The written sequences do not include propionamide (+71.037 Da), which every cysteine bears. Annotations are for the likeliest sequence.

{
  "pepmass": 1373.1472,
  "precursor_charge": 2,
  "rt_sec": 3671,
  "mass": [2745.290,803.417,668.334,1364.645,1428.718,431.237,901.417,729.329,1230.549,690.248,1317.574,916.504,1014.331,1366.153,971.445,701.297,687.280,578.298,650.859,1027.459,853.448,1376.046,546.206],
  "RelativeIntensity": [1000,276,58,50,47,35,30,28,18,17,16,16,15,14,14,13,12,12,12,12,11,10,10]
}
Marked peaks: [(431.237, "y3 +QQR"), (578.298, "y4 +F"), (803.417, "y6 +PQ"), (916.504, "y7 +I"), (1428.718, "y12"), (729.329, "b6"), (901.417, "b8 +AT"), (1230.549, "b12"), (1317.574, "b13 +S"), (1027.459, "b10-H2O"), (1364.645, "prec-NH3^2+"), (2745.290, "prec")]
Sequences that fit:
1. EVEEELATSGGQSPTGEQIPQFQQR, probability 90%
Molecular formula: C115H181N33O45
Calculated monoisotopic mass: 2744.2889 Da
Intensity explained: 89%
Bond coverage: 8 of 24
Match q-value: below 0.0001
Protein's organism: Homo sapiens
Observed mass: 2744.280 Da
Order not fixed by the main ion series: E1-L6, A7-T8, S9-Q12, P14-Q18, P20-Q21, Q23-R25

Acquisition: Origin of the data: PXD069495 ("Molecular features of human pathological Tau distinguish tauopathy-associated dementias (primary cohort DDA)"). Organism: Homo sapiens. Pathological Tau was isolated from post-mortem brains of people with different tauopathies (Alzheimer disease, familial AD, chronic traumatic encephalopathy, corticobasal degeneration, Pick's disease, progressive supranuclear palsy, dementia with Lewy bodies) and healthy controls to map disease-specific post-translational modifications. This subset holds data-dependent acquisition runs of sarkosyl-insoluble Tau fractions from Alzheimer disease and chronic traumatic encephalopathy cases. Sample conditions: material: cerebral cortex; clinical group: Alzheimer disease; extract: sarkosyl-insoluble fraction. Proteins were subjected to digestion with trypsin. The mass spectrometer used for acquisition was timsTOF Pro.